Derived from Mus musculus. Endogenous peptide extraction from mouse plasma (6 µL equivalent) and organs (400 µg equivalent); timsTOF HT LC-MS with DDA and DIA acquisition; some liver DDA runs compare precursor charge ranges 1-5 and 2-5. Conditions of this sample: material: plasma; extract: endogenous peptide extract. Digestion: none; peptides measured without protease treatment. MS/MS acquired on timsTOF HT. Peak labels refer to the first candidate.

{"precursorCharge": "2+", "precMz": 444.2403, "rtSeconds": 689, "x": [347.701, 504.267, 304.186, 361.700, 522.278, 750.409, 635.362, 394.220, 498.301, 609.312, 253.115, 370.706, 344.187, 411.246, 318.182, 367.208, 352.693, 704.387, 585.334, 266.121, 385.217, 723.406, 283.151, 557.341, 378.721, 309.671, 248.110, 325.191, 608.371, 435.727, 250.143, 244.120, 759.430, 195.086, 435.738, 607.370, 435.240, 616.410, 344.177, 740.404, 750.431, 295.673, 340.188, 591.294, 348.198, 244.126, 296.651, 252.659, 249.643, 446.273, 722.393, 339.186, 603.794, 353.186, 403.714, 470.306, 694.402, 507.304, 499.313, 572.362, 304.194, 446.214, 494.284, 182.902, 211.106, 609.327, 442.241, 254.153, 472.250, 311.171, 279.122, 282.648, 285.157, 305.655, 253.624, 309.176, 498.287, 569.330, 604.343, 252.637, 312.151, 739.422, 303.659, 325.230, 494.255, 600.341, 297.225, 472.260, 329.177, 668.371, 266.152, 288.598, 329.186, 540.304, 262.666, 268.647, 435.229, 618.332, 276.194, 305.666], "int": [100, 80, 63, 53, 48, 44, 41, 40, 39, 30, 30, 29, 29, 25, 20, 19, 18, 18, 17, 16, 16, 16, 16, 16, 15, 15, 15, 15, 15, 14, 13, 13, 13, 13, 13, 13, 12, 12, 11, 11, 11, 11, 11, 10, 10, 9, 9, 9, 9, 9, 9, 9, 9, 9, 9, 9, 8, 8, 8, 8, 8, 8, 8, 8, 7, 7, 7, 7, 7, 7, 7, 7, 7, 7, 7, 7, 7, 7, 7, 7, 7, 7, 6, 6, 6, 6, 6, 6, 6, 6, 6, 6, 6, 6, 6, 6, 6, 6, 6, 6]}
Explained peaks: 253.12 = y2; 494.26 = y4; 750.41 = y7; 195.09 = b2; 266.12 = b3; 394.22 = b4; 522.28 = b5; 635.36 = b6; 318.18 = b6^2; 722.39 = b7; 361.70 = b7^2; 348.20 = y3-H2O; 604.34 = y5-H2O; 248.11 = b3-H2O; 504.27 = b5-H2O; 252.64 = b5-H2O^2; 618.33 = b6-NH3; 309.18 = b6-H2O^2; 309.67 = b6-NH3^2; 704.39 = b7-H2O; 352.69 = b7-H2O^2; 353.19 = b7-NH3^2; 494.28 = a5; 435.24 = precursor-H2O^2; 435.73 = precursor-NH3^2; 311.17 = internal-QLS-H2O; 329.18 = internal-QLS; 385.22 = internal-GAKQ; 435.74 = precursor-H2O^2 M+1
Leading candidate: HGAKQLSF
Assignment confidence: 99%
Other candidates: none close
Modifications: none; Chemical formula: C40H62N12O11; Theoretical neutral mass: 886.4661 Da; Bond coverage: 7 of 7; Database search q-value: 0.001; Source protein: ATP-binding cassette sub-family G member 8 (Abcg8, Q9DBM0); Position in protein: 438-445; Neutral mass: 886.466 Da; Residues the ladder does not order: none